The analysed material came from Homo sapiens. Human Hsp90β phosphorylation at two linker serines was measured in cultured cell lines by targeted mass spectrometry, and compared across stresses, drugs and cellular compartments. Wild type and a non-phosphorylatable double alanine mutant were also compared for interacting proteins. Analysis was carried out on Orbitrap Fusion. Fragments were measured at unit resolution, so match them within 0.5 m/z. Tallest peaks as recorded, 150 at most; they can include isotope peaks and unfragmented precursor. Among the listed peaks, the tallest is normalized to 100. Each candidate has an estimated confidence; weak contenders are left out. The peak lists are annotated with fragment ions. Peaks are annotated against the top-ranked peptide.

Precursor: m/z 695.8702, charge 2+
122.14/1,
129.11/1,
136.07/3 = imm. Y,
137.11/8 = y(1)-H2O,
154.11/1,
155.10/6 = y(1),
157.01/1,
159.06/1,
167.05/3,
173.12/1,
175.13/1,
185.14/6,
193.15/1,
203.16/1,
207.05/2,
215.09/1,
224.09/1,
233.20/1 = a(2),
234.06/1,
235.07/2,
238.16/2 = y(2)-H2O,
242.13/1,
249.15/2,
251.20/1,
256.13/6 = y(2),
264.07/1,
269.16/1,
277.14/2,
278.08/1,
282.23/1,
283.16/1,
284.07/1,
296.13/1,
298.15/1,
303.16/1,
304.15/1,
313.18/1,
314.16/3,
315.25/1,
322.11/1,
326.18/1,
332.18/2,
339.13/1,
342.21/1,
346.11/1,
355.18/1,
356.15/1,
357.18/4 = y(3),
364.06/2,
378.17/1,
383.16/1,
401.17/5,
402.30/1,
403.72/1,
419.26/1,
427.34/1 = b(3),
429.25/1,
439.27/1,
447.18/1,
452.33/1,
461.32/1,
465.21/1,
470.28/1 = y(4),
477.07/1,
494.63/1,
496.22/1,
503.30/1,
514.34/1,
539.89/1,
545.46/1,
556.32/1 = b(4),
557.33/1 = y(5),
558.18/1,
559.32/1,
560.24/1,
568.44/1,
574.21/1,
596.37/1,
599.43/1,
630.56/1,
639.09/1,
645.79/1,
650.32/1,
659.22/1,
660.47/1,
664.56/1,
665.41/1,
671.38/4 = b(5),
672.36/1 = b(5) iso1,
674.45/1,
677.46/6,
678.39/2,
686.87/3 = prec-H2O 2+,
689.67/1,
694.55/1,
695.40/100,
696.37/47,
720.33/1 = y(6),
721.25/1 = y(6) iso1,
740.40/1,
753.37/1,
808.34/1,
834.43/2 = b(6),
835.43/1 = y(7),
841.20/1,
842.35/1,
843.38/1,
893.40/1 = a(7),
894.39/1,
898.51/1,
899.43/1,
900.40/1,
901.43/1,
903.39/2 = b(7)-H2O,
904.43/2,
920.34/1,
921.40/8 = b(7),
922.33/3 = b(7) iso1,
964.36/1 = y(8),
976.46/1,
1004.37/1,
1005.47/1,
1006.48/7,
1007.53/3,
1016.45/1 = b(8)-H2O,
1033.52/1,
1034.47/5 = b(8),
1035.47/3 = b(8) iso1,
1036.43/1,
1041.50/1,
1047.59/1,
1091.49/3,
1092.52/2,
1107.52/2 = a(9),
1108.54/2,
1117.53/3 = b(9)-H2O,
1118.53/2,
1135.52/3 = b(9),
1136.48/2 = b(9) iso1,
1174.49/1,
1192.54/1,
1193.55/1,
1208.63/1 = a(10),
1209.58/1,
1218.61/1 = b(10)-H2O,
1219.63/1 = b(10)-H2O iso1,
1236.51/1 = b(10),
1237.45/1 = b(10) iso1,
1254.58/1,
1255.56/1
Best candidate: IFR[Label:13C(6)15N(4)]EDYSITTK[Label:13C(6)15N(2)] [0.99]
Modified residues: a heavy SILAC label on R3 and a heavy SILAC label on K11
Monoisotopic mass: 1389.7259 Da
Error: -0.0 ppm
Cleavages seen: 8 of 10
From protein: Probable ATP-dependent RNA helicase DDX23 (DDX23, Q9BUQ8)
Position in protein: 372-382
Measured neutral mass: 1389.726 Da
Stretches of unproven order: I1-R3